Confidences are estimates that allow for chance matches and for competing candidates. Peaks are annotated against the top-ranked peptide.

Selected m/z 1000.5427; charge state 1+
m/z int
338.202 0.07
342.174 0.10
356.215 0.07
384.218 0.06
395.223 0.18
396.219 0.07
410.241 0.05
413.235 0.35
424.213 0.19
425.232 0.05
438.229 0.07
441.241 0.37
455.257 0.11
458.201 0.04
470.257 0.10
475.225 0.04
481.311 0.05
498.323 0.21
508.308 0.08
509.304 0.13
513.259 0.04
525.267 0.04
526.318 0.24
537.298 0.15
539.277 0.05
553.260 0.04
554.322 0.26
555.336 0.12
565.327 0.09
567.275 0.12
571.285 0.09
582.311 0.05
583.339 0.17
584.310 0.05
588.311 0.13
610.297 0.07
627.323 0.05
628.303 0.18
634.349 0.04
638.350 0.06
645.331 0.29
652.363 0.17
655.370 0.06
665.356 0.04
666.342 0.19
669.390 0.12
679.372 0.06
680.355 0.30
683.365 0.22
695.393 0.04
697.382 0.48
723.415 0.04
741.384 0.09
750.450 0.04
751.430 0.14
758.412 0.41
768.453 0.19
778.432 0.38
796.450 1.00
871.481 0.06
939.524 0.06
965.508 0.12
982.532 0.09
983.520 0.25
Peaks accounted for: 475.225 is y4, 588.311 is y5 +L, 645.331 is y6 +G, 758.412 is y7 +I, 356.215 is b3 +EII, 413.235 is b4 +G, 526.318 is b5 +L, 583.339 is b6 +G, 697.382 is b7 +N, 796.450 is b8 +V, 458.201 is y4-NH3, 571.285 is y5-NH3, 628.303 is y6-NH3, 741.384 is y7-NH3, 395.223 is b4-H2O, 508.308 is b5-H2O, 565.327 is b6-H2O, 679.372 is b7-H2O, 680.355 is b7-NH3, 778.432 is b8-H2O, 498.323 is a5, 555.336 is a6, 669.390 is a7, 768.453 is a8, 982.532 is precursor-H2O, 983.520 is precursor-NH3, 342.174 is int. GLGN, 384.218 is int. LGNV
Rank 1: EIIGLGNVW [confident, 99%]
Molecular formula: C47H73N11O13; Explained intensity: 63%; Bonds covered: 7 of 8; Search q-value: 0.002; Observed mass: 999.535 Da

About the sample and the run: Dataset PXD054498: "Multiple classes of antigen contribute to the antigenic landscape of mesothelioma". Taxon: Homo sapiens. Conditions of this sample: material: pleural effusion cells; clinical group: epithelioid malignant pleural mesothelioma; extract: HLA class I peptides (W6/32 immunoprecipitation). Take into account that no protease digestion was applied to these peptides. Instrument: Bruker Daltonics timsTOF series.